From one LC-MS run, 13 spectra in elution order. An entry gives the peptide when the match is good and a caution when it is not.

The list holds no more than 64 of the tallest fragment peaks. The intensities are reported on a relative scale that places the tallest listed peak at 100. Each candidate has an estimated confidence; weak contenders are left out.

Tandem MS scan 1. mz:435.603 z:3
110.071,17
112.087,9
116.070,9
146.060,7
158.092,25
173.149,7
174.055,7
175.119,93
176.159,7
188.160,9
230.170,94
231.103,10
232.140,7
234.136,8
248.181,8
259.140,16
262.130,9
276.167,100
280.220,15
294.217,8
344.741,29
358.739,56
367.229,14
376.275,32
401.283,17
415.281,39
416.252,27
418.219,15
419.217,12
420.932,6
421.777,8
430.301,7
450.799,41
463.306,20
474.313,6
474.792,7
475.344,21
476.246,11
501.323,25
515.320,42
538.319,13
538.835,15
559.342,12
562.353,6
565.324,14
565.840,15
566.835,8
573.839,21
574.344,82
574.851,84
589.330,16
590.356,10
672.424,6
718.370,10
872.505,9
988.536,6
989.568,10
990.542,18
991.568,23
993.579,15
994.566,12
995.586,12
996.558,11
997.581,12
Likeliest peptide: [TMT6plex]-K[TMT6plex]EIAETR 99%
Order not fixed by the main ion series: none
Assigned peaks: y1 at 175.12; y2 at 276.17; y4 at 476.25; y5 at 589.33; y6 at 718.37; b1++ at 294.22; b2++ at 358.74; b3++ at 415.28; b4++ at 450.80; b5++ at 515.32; b6++ at 565.84; y1-NH3 at 158.09; y2-NH3 at 259.14; R-NH3 immonium at 112.09; cleaved tag at 230.17

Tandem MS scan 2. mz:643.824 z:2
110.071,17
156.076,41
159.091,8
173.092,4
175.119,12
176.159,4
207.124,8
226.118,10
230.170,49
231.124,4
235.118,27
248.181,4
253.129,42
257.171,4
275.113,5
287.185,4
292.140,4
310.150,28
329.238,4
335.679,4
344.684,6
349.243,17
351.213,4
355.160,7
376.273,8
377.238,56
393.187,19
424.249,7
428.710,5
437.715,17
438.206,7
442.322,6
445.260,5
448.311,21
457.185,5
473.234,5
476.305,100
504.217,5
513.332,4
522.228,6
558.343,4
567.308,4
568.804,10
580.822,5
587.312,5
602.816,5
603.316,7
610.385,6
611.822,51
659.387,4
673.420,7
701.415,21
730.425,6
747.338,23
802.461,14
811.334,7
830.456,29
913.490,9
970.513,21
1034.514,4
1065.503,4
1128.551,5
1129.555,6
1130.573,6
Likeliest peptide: [TMT6plex]-FVPQEM[Oxidation]GPH 99%
Order not fixed by the main ion series: P3-Q4
Assigned peaks: y1 at 156.08; y2 at 253.13; y3 at 310.15; y4 at 457.19; y7 at 811.33; b1 at 377.24; b2 at 476.31; b4 at 701.42; b5 at 830.46; b7 at 1034.51; y2-H2O at 235.12; y3-H2O at 292.14; y4-CH4SO at 393.19; y5-CH4SO at 522.23; y7-CH4SO at 747.34; b6-CH4SO at 913.49; b7-CH4SO at 970.51; a1 at 349.24; a2 at 448.31; a4 at 673.42; a5 at 802.46; parent-CH4SO++ at 611.82; int PQ at 226.12; int PQE at 355.16; H immonium at 110.07; cleaved tag at 230.17

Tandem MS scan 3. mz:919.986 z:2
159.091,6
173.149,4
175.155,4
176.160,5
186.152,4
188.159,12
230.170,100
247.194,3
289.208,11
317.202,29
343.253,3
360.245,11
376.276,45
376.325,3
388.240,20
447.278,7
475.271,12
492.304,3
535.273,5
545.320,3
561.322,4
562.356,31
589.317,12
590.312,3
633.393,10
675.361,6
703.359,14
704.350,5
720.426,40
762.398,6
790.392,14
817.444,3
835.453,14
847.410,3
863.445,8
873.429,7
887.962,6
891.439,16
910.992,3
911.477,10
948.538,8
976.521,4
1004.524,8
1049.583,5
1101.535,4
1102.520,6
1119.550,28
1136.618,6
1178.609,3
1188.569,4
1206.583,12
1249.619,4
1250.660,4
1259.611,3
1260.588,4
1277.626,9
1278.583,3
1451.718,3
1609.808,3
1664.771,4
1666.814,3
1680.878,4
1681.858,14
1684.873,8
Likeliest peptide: [TMT6plex]-SASNNSTIDSAWK[TMT6plex] 99%
Order not fixed by the main ion series: none
Assigned peaks: y1 at 376.28; y2 at 562.36; y3 at 633.39; y4 at 720.43; y5 at 835.45; y6 at 948.54; y7 at 1049.58; y8 at 1136.62; y9 at 1250.66; b1 at 317.20; b2 at 388.24; b3 at 475.27; b4 at 589.32; b5 at 703.36; b6 at 790.39; b7 at 891.44; b8 at 1004.52; b9 at 1119.55; b10 at 1206.58; b11 at 1277.63; y5-H2O at 817.44; b7-H2O at 873.43; b9-H2O at 1101.54; b9-NH3 at 1102.52; b10-H2O at 1188.57; b11-H2O at 1259.61; b11-NH3 at 1260.59; a1 at 289.21; a2 at 360.25; a3 at 447.28; a4 at 561.32; a5 at 675.36; a6 at 762.40; a7 at 863.45; a11 at 1249.62; parent-NH3++ at 911.48; W immonium at 159.09; cleaved tag at 230.17

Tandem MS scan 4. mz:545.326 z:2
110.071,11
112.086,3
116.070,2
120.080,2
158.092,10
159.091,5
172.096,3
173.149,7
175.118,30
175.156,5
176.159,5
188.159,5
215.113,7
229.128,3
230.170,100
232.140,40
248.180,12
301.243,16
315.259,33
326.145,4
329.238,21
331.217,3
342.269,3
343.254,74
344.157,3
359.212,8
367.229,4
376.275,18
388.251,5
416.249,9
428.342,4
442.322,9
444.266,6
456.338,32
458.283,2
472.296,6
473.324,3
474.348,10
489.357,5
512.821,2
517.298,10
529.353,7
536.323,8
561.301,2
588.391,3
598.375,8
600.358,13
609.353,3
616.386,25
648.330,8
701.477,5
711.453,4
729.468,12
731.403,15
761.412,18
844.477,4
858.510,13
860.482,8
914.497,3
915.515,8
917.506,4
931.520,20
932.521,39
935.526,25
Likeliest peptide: [TMT6plex]-VLSSIEGR 99%
Order not fixed by the main ion series: none
Assigned peaks: y1 at 175.12; y2 at 232.14; y5 at 561.30; y6 at 648.33; y7 at 761.41; b1 at 329.24; b2 at 442.32; b3 at 529.35; b4 at 616.39; b5 at 729.47; b6 at 858.51; y1-NH3 at 158.09; y2-NH3 at 215.11; y3-NH3 at 344.16; b4-H2O at 598.38; b5-H2O at 711.45; a1 at 301.24; a4 at 588.39; a5 at 701.48; parent-H2O++ at 536.32; R-NH3 immonium at 112.09; cleaved tag at 230.17

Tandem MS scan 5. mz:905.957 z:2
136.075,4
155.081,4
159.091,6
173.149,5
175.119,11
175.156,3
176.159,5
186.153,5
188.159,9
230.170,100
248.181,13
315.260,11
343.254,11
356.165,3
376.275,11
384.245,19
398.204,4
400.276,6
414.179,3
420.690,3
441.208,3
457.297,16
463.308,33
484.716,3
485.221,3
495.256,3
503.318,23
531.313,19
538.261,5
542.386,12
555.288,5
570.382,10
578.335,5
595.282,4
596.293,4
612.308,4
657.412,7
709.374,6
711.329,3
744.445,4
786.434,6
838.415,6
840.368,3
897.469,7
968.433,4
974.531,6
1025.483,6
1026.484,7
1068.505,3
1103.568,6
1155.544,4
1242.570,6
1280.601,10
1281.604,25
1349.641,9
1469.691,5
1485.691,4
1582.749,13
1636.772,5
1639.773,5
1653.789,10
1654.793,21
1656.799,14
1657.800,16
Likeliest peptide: [TMT6plex]-PGFPGTPGMQGPPGER 90%
Order not fixed by the main ion series: P1-G2, P4-T6, P7-Q10, P12-E15
Assigned peaks: y1 at 175.12; y5 at 555.29; y6 at 612.31; y10 at 1025.48; y13 at 1280.60; b2 at 384.25; b3 at 531.31; b6 at 786.43; y4-NH3 at 441.21; y5-NH3 at 538.26; y6-NH3 at 595.28; a3 at 503.32; cleaved tag at 230.17; y10 13C at 1026.48

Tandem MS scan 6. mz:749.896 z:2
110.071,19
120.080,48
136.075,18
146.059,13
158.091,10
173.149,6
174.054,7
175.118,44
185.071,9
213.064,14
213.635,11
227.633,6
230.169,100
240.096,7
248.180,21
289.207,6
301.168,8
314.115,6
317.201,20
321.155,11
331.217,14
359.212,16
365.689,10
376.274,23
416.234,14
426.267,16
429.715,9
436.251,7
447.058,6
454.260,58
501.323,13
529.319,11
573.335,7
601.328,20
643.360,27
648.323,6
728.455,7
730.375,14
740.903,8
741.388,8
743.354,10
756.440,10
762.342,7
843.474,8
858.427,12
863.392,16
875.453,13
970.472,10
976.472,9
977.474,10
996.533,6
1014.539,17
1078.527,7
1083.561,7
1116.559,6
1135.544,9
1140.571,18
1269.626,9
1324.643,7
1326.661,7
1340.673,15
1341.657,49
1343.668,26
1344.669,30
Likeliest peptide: [TMT6plex]-EGINISGNFYR 99%
Order not fixed by the main ion series: G7-N8, F9-Y10
Assigned peaks: y1 at 175.12; y6 at 743.35; y8 at 970.47; y9 at 1083.56; y10 at 1140.57; b1 at 359.21; b2 at 416.23; b3 at 529.32; b4 at 643.36; b5 at 756.44; b6 at 843.47; b8 at 1014.54; y1-NH3 at 158.09; y2-NH3 at 321.16; b8-H2O at 996.53; a1 at 331.22; a3 at 501.32; parent-NH3++ at 741.39; F immonium at 120.08; Y immonium at 136.08; cleaved tag at 230.17

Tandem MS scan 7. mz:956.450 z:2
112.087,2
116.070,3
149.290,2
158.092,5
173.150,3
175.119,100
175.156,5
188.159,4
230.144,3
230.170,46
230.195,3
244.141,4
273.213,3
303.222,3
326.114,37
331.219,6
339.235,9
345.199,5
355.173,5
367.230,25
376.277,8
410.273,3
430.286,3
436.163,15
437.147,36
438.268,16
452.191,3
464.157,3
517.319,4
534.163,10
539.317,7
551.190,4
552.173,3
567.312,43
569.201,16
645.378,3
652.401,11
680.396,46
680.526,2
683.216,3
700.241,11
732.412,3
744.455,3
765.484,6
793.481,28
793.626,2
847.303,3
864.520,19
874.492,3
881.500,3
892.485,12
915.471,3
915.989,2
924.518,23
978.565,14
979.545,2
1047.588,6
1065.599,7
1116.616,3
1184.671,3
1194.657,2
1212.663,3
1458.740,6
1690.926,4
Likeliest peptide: [TMT6plex]-HAELIANSFMDQC[Trioxidation]R 90%
Order not fixed by the main ion series: none
Assigned peaks: y1 at 175.12; y2 at 326.11; y4 at 569.20; y5 at 700.24; y6 at 847.30; b1 at 367.23; b2 at 438.27; b3 at 567.31; b4 at 680.40; b5 at 793.48; b6 at 864.52; b7 at 978.57; b8 at 1065.60; b9 at 1212.66; b11 at 1458.74; y1-NH3 at 158.09; y3-H2O at 436.16; y3-NH3 at 437.15; y4-H2O at 551.19; y4-NH3 at 552.17; y5-NH3 at 683.22; b8-H2O at 1047.59; b9-H2O at 1194.66; a1 at 339.24; a2 at 410.27; a3 at 539.32; a4 at 652.40; a5 at 765.48; a9 at 1184.67; R-NH3 immonium at 112.09; cleaved tag at 230.17

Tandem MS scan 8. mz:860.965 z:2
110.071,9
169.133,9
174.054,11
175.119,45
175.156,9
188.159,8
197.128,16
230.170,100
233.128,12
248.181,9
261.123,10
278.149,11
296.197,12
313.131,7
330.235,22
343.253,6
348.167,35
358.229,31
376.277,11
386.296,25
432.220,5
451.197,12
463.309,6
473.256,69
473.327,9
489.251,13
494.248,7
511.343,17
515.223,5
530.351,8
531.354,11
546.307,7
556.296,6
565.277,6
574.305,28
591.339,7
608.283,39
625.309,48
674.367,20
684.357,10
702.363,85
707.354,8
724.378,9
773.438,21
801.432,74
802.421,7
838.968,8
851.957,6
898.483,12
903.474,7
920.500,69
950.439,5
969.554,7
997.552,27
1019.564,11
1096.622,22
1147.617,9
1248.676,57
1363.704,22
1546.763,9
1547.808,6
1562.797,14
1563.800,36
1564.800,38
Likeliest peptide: [TMT6plex]-QDTQVPVVPYW[Trp->Kynurenin]R 90%
Order not fixed by the main ion series: P9-W11
Assigned peaks: y1 at 175.12; y4 at 625.31; y5 at 724.38; y7 at 920.50; y8 at 1019.56; y9 at 1147.62; y10 at 1248.68; y11 at 1363.70; b1 at 358.23; b2 at 473.26; b3 at 574.31; b4 at 702.36; b5 at 801.43; b6 at 898.48; b7 at 997.55; b8 at 1096.62; y2-NH3 at 348.17; y4-NH3 at 608.28; y5-NH3 at 707.35; y7-NH3 at 903.47; b3-H2O at 556.30; b4-H2O at 684.36; a1 at 330.24; a3 at 546.31; a4 at 674.37; a5 at 773.44; a7 at 969.55; parent-H2O++ at 851.96; int VP-CO at 169.13; int VP at 197.13; int PY-CO at 233.13; int PY at 261.12; int VPV at 296.20; int PYW[Trp->Kynurenin] at 451.20; cleaved tag at 230.17

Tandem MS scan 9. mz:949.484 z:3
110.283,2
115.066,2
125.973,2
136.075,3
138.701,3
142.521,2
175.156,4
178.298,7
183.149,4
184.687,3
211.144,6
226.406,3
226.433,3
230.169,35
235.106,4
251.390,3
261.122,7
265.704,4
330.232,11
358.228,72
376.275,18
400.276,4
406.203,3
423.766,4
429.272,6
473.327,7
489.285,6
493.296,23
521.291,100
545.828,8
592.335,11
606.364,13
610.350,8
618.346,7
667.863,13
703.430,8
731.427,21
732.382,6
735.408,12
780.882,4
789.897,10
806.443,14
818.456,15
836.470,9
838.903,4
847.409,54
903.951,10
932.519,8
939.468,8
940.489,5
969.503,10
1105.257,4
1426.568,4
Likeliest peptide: [TMT6plex]-K[TMT6plex]MQMLEDEDDLAYAETEK[TMT6plex] 99%
Order not fixed by the main ion series: K1-Q3, T16-E17
Assigned peaks: y1 at 376.28; y3 at 606.36; y4 at 735.41; y5 at 806.44; y6 at 969.50; b3++ at 423.77; b4++ at 489.29; b5++ at 545.83; b6++ at 610.35; b7++ at 667.86; b8++ at 732.38; b9++ at 789.90; b10++ at 847.41; b11++ at 903.95; b12++ at 939.47; b10-NH3++ at 838.90; Y immonium at 136.08; cleaved tag at 230.17

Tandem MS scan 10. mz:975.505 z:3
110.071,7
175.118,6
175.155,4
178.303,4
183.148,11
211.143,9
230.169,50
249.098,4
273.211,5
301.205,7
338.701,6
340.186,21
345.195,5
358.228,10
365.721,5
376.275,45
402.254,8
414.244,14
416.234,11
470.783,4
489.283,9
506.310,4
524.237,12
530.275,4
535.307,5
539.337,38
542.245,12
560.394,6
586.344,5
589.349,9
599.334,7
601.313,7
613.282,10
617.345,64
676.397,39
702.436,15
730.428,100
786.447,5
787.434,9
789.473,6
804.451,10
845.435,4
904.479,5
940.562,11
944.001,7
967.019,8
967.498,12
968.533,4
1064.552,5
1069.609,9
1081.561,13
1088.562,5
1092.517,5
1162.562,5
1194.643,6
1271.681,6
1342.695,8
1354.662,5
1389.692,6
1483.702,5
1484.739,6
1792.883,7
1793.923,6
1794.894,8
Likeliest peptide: [TMT6plex]-ATSQLPLESDAVEC[Carbamidomethyl]LNYQHYK[TMT6plex] 99%
Order not fixed by the main ion series: P6-L7, S9-A11, N16-Y17
Assigned peaks: y1 at 376.28; y2 at 539.34; y3 at 676.40; y3++ at 338.70; y4 at 804.45; y6 at 1081.56; y7 at 1194.64; y8 at 1354.66; y9 at 1483.70; b1 at 301.21; b2 at 402.25; b3 at 489.28; b4 at 617.35; b5 at 730.43; b7 at 940.56; b8 at 1069.61; b11 at 1342.70; y4-H2O at 786.45; y4-NH3 at 787.43; b4-H2O at 599.33; a1 at 273.21; a4 at 589.35; a5 at 702.44; int LP-CO at 183.15; int LP at 211.14; int PLE at 340.19; int PLESD at 542.25; int PLESDA at 613.28; H immonium at 110.07; cleaved tag at 230.17

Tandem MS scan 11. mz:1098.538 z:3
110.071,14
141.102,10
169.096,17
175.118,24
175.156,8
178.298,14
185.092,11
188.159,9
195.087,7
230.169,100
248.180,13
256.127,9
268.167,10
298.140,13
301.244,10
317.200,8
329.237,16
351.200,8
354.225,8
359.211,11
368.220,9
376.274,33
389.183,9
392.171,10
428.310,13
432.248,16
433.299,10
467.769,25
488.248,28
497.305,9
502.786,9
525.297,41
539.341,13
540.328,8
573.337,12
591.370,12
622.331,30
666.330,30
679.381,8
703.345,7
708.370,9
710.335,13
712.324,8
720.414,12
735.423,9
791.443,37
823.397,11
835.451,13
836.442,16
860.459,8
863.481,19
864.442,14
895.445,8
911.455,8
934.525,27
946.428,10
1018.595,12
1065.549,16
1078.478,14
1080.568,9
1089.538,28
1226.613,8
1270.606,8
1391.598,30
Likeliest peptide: [TMT6plex]-TGHPLQAPLSPAELMEPSETGGC[Carbamidomethyl]PTLGC[Carbamidomethyl]R at M+1 90%
Order not fixed by the main ion series: T1-H3, P4-L5, P8-E16, P17-E19, T20-C23, P24-L26, G27-C28
Assigned peaks: y1 at 175.12; y3 at 392.17; y6 at 703.35; y10 at 1078.48; y13 at 1391.60; b3 at 525.30; b5 at 735.42; b5++ at 368.22; b6 at 863.48; b6++ at 432.25; b7 at 934.53; b7++ at 467.77; b5-H2O++ at 359.21; a3 at 497.31; int SPA at 256.13; int PAE at 298.14; H immonium at 110.07; cleaved tag at 230.17

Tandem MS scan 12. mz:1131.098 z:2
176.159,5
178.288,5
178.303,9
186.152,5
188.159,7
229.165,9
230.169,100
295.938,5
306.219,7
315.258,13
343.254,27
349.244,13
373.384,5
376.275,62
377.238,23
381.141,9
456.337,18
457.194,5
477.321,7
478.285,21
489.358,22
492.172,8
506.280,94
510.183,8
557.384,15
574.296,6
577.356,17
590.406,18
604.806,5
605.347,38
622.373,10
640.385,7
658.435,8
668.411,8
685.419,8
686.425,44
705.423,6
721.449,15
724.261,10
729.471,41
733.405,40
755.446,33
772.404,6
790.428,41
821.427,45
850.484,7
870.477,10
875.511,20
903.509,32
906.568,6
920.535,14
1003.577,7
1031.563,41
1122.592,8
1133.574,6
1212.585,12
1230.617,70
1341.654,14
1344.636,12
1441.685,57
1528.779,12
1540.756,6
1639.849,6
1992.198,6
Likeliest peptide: [TMT6plex]-FEVQGLQPN[Ammonia-loss]GEEMTLK[TMT6plex] 70%
Assigned peaks: y1 at 376.28; y2 at 489.36; y3 at 590.41; y4 at 721.45; y5 at 850.48; y8 at 1133.57; y9 at 1230.62; y12 at 1528.78; b1 at 377.24; b2 at 506.28; b3 at 605.35; b4 at 733.41; b5 at 790.43; b6 at 903.51; b7 at 1031.56; b12 at 1540.76; y10-NH3 at 1341.65; a1 at 349.24; a2 at 478.29; a3 at 577.36; a6 at 875.51; a7 at 1003.58; parent-NH3++ at 1122.59; int PN[Ammonia-loss]GE at 381.14; int PN[Ammonia-loss]GEE at 510.18; cleaved tag at 230.17

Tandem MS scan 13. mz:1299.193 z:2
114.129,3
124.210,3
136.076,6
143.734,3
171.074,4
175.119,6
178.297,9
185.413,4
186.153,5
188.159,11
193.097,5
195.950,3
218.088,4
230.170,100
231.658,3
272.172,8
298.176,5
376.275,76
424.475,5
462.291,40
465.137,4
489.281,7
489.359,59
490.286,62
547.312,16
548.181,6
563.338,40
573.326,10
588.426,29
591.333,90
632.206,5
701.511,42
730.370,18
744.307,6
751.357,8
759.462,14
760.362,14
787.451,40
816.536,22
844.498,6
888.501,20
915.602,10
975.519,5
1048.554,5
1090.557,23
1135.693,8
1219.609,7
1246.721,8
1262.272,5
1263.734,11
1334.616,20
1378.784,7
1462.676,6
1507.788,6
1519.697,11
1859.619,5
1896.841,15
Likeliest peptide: [TMT6plex]-PYTPVTSDEDQGYVDLVIK[TMT6plex] 99%
Order not fixed by the main ion series: P1-Y2, P4-V5
Assigned peaks: y1 at 376.28; y2 at 489.36; y3 at 588.43; y4 at 701.51; y5 at 816.54; y6 at 915.60; y8 at 1135.69; y9 at 1263.73; y10 at 1378.78; b2 at 490.29; b3 at 591.33; b5 at 787.45; b6 at 888.50; b7 at 975.52; b8 at 1090.56; b9 at 1219.61; b10 at 1334.62; b11 at 1462.68; b12 at 1519.70; b15 at 1896.84; y9-NH3 at 1246.72; b3-H2O at 573.33; a2 at 462.29; a3 at 563.34; a5 at 759.46; int TPV at 298.18; Y immonium at 136.08; cleaved tag at 230.17

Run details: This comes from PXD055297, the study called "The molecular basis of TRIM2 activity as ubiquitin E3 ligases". The study's record names Homo sapiens and Mus musculus. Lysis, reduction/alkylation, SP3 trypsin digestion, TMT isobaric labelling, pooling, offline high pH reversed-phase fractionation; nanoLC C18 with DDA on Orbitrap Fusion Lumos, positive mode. Conditions of this sample: method: TMT isobaric labelling, high pH reversed-phase fractionation, nanoLC-MS/MS DDA; fraction: fraction 11. Digestion protease: trypsin. Fragmentation was done with HCD.